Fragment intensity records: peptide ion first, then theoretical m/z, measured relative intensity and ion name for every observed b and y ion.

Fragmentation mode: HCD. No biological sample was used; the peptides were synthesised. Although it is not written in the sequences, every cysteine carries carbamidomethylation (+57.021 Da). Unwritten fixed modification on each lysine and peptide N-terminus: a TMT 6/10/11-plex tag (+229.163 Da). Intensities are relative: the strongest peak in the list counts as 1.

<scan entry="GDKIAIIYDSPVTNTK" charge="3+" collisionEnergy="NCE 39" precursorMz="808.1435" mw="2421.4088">
<mz_values>472.302 528.845 724.432 585.387 692.414 376.276 591.366 888.535 436.784 477.323 402.219 943.598 767.948 975.567 759.477 380.242 666.918 791.482 1056.682 872.561 1090.594 1169.766 1253.657 816.474 1447.856 444.771 287.192 1366.742</mz_values>
<intensity_values>1.000 0.970 0.580 0.510 0.460 0.250 0.250 0.250 0.240 0.240 0.200 0.160 0.140 0.140 0.110 0.100 0.100 0.100 0.100 0.080 0.070 0.050 0.040 0.030 0.030 0.020 0.010 0.010</intensity_values>
<ion>"b5²⁺" "b6²⁺" "b9²⁺" "b7²⁺" "y4" "y1" "y3" "y6" "b4²⁺" "y2" "b2" "b5" "b10²⁺" "y7" "b3" "b3²⁺" "b8²⁺" "y5" "b6" "b4" "y8" "b7" "y9" "b11²⁺" "b9" "y6²⁺" "b1" "y10"</ion>
</scan>

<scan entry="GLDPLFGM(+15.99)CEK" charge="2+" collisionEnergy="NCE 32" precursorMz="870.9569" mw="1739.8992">
<mz_values>515.303 1226.611 400.276 376.276 725.440 872.508 665.349 287.192 505.318 869.406 929.529 1016.474 1341.638 613.809 1365.638 612.355 812.384</mz_values>
<intensity_values>1.000 0.200 0.160 0.150 0.060 0.060 0.050 0.040 0.040 0.040 0.030 0.030 0.030 0.020 0.020 0.010 0.010</intensity_values>
<ion>"b3" "y8" "b2" "y1" "b5" "b6" "y3" "b1" "y2" "y5" "b7" "y6" "y9" "y8²⁺" "b10" "b4" "y4"</ion>
</scan>

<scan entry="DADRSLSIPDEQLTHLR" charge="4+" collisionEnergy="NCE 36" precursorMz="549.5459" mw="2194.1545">
<mz_values>650.341 544.301 526.310 714.862 487.759 639.394 778.891 425.262 175.119 288.203 767.452 213.135 263.658 444.243 554.791 896.495 320.200 345.197 531.261 1011.522 1087.594 1108.575 835.433 974.510 344.185 387.701 592.827 885.957 448.751 687.362 1428.717</mz_values>
<intensity_values>1.000 0.650 0.570 0.510 0.380 0.350 0.300 0.230 0.200 0.110 0.100 0.090 0.090 0.050 0.050 0.050 0.040 0.040 0.040 0.040 0.040 0.040 0.030 0.030 0.020 0.020 0.020 0.020 0.010 0.010 0.010</intensity_values>
<ion>"b10²⁺" "b8²⁺" "y4" "b11²⁺" "b7²⁺" "y5" "b12²⁺" "y3" "y1" "y2" "y6" "y3²⁺" "y4²⁺" "b6²⁺" "y9²⁺" "y7" "y5²⁺" "b1" "b3" "y8" "b8" "y9" "b13²⁺" "b7" "b4²⁺" "b5²⁺" "b9²⁺" "b14²⁺" "y7²⁺" "b4" "b11"</ion>
</scan>

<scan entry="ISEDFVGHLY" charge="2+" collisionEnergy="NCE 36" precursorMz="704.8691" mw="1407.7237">
<mz_values>977.514 674.356 821.424 920.493 557.790 343.254 432.224 559.329 489.246 295.165 430.286 614.332 182.081 1114.573</mz_values>
<intensity_values>1.000 0.560 0.480 0.290 0.160 0.080 0.050 0.050 0.040 0.030 0.030 0.030 0.020 0.020</intensity_values>
<ion>"b7" "b4" "b5" "b6" "b8²⁺" "b1" "y3" "b3" "y4" "y2" "b2" "b9²⁺" "y1" "b8"</ion>
</scan>

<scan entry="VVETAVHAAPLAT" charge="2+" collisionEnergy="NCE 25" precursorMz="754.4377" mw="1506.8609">
<mz_values>554.322 694.909 401.239 518.803 659.390 1107.636 483.285 828.503 1036.599 472.277 965.562 602.848 729.434 680.373 329.239 543.314 557.350 428.307 1179.637</mz_values>
<intensity_values>1.000 0.560 0.410 0.360 0.350 0.260 0.180 0.130 0.100 0.090 0.080 0.060 0.050 0.040 0.020 0.020 0.020 0.010 0.010</intensity_values>
<ion>"b9²⁺" "b12²⁺" "y4" "b8²⁺" "b11²⁺" "b9" "b7²⁺" "b6" "b8" "y5" "b7" "b10²⁺" "b5" "y7" "b1" "y6" "b3" "b2" "y12"</ion>
</scan>

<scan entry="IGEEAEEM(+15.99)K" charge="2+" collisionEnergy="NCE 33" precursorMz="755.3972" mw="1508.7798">
<mz_values>343.254 529.318 987.483 376.276 858.441 1167.540 729.398 523.311 652.354 981.476 400.276 852.433</mz_values>
<intensity_values>1.000 0.650 0.610 0.510 0.350 0.350 0.270 0.260 0.240 0.240 0.230 0.220</intensity_values>
<ion>"b1" "b3" "b7" "y1" "b6" "y8" "b5" "y2" "y3" "y6" "b2" "y5"</ion>
</scan>